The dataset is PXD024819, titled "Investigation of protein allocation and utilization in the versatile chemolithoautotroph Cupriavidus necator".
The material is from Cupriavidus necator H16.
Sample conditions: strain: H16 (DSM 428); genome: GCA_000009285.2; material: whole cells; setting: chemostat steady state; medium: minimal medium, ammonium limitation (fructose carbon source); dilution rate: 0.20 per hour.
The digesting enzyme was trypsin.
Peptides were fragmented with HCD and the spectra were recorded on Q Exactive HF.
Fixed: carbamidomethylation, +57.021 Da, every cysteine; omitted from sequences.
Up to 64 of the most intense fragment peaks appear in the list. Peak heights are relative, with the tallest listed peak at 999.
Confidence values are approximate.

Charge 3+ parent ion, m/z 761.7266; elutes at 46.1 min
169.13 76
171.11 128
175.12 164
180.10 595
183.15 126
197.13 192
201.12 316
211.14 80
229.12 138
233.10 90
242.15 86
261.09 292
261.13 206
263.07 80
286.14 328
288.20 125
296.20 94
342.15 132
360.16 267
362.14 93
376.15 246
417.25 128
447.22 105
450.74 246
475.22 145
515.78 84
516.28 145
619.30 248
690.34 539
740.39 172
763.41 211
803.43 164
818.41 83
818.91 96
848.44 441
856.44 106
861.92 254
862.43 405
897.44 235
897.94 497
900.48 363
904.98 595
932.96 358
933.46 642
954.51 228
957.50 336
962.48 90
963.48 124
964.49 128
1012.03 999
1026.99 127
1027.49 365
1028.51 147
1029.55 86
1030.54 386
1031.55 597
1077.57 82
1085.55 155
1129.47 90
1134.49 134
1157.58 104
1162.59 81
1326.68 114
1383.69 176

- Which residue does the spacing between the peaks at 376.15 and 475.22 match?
  Gap of 99.07 observed, consistent with residue mass 99.07 for valine (V).

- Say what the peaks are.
  175.12,y1
197.13,b2-CH4SO
261.13,b2
288.20,y2
362.14,int. M[+15.9949]DV
376.15,b3
417.25,y3
447.22,a4
450.74,y8(2+)
475.22,b4
619.30,y5
690.34,y6
740.39,precursor-CH4SO(3+)
803.43,y7
848.44,y16(2+)
900.48,y8
904.98,y17(2+)
954.51,y18(2+)
957.50,y9
1012.03,y19(2+)
1085.55,y20(2+)
1157.58,y11
1326.68,b12
1383.69,b13

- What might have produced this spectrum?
  IM[+15.9949]DVLGRPIDEAGPIASDELR
Est. probability: 0.99

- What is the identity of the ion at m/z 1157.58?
  m/z 1157.58, ion y11, the last 11 residues (EAGPIASDELR), charge 1+.

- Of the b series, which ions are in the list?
  b2, b3, b4, b12 and b13.

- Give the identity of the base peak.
  m/z 1012.03 is labelled y19(2+), which refers to the last 19 residues (DVLGRPIDEAGPIASDELR), charge 2+.

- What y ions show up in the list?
  y1, y2, y3, y5, y6, y7, y8, y9, y11, y16, y17, y18, y19 and y20.